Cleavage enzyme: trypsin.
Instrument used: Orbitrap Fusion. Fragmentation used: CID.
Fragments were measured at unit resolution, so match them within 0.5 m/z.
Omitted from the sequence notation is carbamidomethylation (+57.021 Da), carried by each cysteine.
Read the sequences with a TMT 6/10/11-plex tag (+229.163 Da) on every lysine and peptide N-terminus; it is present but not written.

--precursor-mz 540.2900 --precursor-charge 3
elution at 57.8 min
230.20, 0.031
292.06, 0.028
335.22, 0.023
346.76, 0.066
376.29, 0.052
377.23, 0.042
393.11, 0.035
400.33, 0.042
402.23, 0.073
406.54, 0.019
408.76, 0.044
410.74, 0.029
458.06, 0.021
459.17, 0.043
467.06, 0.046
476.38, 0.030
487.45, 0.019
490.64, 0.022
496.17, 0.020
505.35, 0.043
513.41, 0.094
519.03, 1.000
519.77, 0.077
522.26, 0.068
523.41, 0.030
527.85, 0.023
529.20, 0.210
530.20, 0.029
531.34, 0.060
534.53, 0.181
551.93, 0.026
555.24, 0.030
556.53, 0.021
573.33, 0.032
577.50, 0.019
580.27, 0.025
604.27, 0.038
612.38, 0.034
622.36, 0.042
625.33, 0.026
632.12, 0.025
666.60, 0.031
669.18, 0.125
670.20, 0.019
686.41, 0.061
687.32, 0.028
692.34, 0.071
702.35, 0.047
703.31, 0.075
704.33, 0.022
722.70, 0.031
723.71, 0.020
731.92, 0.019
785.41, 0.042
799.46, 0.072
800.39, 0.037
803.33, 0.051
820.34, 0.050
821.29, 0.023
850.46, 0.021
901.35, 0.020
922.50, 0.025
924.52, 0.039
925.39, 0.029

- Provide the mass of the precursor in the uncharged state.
  First m/z − 1.00728, then × 3: 1617.848 Da.

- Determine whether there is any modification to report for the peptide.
  The answer is yes: oxidation on M7.

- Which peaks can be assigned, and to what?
  m/z 402.23: y3
m/z 686.41: y5
m/z 799.46: y6
m/z 529.20: b3
m/z 692.34: b4
m/z 820.34: b5
m/z 669.18: y5-NH3
m/z 534.53: precursor-H2O^3
m/z 530.20: b3 M+1
m/z 670.20: y5-NH3 M+1
m/z 687.32: y5 M+1
m/z 800.39: y6 M+1
m/z 821.29: b5 M+1

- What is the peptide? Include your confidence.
  DIAYQLM(ox)HNIR - high, 99%

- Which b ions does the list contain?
  b3, b4 and b5.